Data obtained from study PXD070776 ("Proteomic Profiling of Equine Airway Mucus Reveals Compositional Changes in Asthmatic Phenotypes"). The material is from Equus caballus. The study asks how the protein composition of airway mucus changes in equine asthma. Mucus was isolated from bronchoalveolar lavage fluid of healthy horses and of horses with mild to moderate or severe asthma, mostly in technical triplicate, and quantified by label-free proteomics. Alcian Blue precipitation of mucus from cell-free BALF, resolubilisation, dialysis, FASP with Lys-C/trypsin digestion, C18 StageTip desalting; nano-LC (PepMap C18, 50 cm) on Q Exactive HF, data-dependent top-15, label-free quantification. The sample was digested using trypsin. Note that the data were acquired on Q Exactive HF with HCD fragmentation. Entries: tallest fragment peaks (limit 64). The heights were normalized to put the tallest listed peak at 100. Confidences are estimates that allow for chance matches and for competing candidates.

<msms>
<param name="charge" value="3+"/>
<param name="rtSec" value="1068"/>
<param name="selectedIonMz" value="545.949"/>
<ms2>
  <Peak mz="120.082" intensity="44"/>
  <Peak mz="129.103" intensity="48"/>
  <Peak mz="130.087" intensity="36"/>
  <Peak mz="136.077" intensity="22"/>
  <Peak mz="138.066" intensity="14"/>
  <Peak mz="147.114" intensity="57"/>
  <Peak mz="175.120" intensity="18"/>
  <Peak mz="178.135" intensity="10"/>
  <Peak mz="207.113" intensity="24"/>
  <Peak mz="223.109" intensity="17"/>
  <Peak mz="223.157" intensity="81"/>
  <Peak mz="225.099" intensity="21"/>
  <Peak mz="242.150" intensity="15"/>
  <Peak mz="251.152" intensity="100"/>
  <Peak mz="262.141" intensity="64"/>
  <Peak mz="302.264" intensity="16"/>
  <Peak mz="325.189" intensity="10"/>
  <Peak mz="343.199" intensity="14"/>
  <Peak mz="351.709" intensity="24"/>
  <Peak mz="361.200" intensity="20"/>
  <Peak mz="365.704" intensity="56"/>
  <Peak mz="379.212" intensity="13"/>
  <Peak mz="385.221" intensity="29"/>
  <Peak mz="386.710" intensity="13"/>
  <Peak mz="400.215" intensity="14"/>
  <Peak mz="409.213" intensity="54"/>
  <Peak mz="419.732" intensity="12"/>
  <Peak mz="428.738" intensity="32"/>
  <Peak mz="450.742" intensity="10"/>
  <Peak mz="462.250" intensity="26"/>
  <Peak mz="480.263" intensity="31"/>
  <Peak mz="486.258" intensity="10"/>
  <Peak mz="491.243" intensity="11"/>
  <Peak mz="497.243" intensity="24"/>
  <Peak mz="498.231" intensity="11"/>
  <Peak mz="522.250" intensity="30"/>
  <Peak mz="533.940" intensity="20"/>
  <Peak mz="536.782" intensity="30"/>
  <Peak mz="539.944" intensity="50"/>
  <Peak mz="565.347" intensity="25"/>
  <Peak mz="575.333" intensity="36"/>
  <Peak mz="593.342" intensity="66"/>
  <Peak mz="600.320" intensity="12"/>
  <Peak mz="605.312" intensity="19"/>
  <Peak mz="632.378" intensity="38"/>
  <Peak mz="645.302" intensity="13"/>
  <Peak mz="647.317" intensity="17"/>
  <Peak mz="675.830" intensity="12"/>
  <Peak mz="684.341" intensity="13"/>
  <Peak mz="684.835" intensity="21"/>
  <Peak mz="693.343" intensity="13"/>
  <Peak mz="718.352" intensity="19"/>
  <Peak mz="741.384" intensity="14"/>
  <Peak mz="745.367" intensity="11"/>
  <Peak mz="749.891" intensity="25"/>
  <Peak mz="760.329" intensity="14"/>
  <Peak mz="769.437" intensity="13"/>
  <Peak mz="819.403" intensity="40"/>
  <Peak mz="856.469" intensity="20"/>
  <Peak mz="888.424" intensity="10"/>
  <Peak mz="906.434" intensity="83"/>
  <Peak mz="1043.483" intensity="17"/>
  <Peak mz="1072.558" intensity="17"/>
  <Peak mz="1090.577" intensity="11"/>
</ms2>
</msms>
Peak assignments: 147.11 -> y1, 262.14 -> y2, 409.21 -> y3, 647.32 -> y5, 718.35 -> y6, 819.40 -> y7, 906.43 -> y8, 1043.48 -> y9, 522.25 -> y9^2+, 693.34 -> y12^2+, 749.89 -> y13^2+, 251.15 -> b2, 379.21 -> b3, 480.26 -> b4, 593.34 -> b5, 365.70 -> b6^2+, 1090.58 -> b10, 745.37 -> b13^2+, 129.10 -> y1-18, 130.09 -> y1-17, 888.42 -> y8-18, 684.34 -> y12-18^2+, 684.84 -> y12-17^2+, 741.38 -> y13-17^2+, 361.20 -> b3-18, 462.25 -> b4-18, 575.33 -> b5-18, 400.22 -> b7-18^2+, 450.74 -> b8-18^2+, 486.26 -> b9-18^2+, 1072.56 -> b10-18, 536.78 -> b10-18^2+, 605.31 -> b11-18^2+, 223.16 -> a2, 565.35 -> a5, 539.94 -> precursor-18^3+, 225.10 -> int(HS), 242.15 -> int(LQ), 325.19 -> int(LQT-18), 343.20 -> int(LQT), 120.08 -> imm(F)
Ranked matches:
* HLQTLHSTATHFDK, almost certain, 99%
Monoisotopic mass: 1634.8165 Da | Matched intensity: 75% | Protein's organism: Equus caballus | Observed mass: 1634.825 Da | Order not shown by the fragments: none